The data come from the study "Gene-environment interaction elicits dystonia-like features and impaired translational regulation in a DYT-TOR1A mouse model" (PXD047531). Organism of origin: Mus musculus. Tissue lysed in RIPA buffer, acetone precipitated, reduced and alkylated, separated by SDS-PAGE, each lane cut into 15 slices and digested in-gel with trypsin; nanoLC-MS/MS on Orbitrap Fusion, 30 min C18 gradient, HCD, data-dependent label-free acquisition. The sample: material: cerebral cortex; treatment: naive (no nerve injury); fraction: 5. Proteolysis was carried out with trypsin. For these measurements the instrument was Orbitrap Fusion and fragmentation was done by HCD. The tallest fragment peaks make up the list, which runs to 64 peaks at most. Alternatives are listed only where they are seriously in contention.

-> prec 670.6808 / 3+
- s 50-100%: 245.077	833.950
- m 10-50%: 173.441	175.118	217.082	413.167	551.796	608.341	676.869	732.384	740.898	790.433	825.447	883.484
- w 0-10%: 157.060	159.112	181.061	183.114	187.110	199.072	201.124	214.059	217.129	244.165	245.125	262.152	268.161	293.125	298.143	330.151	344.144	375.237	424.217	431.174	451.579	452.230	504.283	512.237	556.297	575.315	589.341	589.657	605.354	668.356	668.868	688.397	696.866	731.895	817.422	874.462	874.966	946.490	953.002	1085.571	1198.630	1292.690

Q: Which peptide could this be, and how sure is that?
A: DEVSVQHIREELAELSR
How sure: near certain

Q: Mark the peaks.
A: int. VS-CO 159.112, y1 175.118, int. LS-H2O 183.114, int. VS 187.110, int. LS 201.124, a2 217.082, b2 245.077, y2-NH3 245.125, y2 262.152, b3 344.144, y3 375.237, b4-H2O 413.167, b4 431.174, y4 504.283, b5-H2O 512.237, y9^2+ 551.796, y14^3+ 556.297, y5 575.315, y10^2+ 608.341, y11-NH3^2+ 668.356, y11^2+ 676.869, y6 688.397, y12-H2O^2+ 731.895, y12-NH3^2+ 732.384, y12^2+ 740.898, y13^2+ 790.433, y14^2+ 833.950, y15-NH3^2+ 874.966, y15^2+ 883.484, y8 946.490, y9-NH3 1085.571, y10-NH3 1198.630